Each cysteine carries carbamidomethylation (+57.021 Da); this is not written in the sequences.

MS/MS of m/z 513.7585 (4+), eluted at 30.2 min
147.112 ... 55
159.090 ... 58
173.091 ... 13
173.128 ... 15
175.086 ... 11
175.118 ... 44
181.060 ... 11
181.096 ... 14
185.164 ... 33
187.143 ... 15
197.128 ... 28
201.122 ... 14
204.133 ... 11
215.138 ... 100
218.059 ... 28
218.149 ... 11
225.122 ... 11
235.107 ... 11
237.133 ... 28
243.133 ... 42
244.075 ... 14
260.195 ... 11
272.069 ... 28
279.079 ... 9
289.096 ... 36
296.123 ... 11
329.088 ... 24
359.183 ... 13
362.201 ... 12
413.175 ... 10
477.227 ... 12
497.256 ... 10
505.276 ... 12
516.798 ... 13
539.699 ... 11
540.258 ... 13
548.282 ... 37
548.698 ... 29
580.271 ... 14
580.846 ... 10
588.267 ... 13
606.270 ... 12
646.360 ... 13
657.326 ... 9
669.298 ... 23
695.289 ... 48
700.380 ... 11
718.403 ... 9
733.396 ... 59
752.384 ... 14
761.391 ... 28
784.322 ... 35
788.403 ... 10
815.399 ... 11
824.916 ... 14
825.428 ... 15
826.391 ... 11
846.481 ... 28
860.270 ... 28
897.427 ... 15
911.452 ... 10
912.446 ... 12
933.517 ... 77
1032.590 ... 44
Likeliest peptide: LECGANDMKVSLGKCQLK with an M+1 precursor
Estimated probability: 0.90
Molecular formula: C84H147N25O28S3; Theoretical neutral mass: 2050.0010 Da; Share of listed intensity explained: 39%; Cleavages seen: 11 of 17; From protein: Uromodulin (UMOD, P07911); Protein positions: 333-350; Precursor neutral mass: 2051.005 Da (M+1 peak); Residues the ladder does not order: L1-E2, G4-D7, G13-K14, C15-Q16
Peak assignments: 147.112 (y(1)), 215.138 (a(2)), 225.122 (b(2)-H2O), 243.133 (b(2)), 260.195 (y(2)), 289.096 (internal-CGA), 516.798 (y(9)++), 548.282 (y(4)), 580.846 (y(10)++), 646.360 (y(11)++), 733.396 (y(6)), 752.384 (y(13)-NH3++), 824.916 (y(15)++), 846.481 (y(7)), 933.517 (y(8)), 1032.590 (y(9))

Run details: This sample is of Homo sapiens origin. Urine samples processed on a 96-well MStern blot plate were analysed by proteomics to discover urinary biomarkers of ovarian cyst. Conditions of this sample: material: urine; method: MStern blot, Q Exactive, 75 min gradient, DDA. Digestion protease: trypsin. Peptide fragmentation: HCD.